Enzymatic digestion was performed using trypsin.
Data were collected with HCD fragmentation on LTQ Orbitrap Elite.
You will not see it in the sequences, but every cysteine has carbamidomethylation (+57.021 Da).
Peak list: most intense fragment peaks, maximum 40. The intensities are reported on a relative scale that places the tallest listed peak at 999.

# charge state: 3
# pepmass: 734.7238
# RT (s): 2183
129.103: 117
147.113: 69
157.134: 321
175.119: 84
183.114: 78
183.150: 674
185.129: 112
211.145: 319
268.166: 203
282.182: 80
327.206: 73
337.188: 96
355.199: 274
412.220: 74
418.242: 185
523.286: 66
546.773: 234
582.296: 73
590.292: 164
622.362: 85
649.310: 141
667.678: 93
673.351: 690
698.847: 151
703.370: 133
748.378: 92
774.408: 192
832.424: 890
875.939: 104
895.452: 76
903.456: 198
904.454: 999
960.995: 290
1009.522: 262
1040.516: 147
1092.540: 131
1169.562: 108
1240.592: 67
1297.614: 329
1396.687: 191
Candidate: ALPLGSPAVVGAEHEALGDTAAR (prob. 0.99)
Molecular formula: C95H156N28O32
Bonds covered: 17 of 22
Residues the ladder does not order: A1-L2, P7-A8, G18-D19, T20-A22
Matched peaks:
157.134 → a2
175.119 → y1
183.150 → internal LP-CO
185.129 → b2
211.145 → internal LP
268.166 → internal PLG
282.182 → b3
355.199 → internal PLGS
418.242 → y4
523.286 → internal PLGSPA
590.292 → y6
649.310 → y13²⁺
673.351 → y21³⁺
698.847 → y14²⁺
703.370 → y7
748.378 → y15²⁺
774.408 → y8
832.424 → y17²⁺
875.939 → y18²⁺
895.452 → y19-H2O²⁺
903.456 → y9
904.454 → y19²⁺
960.995 → y20²⁺
1009.522 → y21²⁺
1040.516 → y10
1169.562 → y11
1240.592 → y12
1297.614 → y13
1396.687 → y14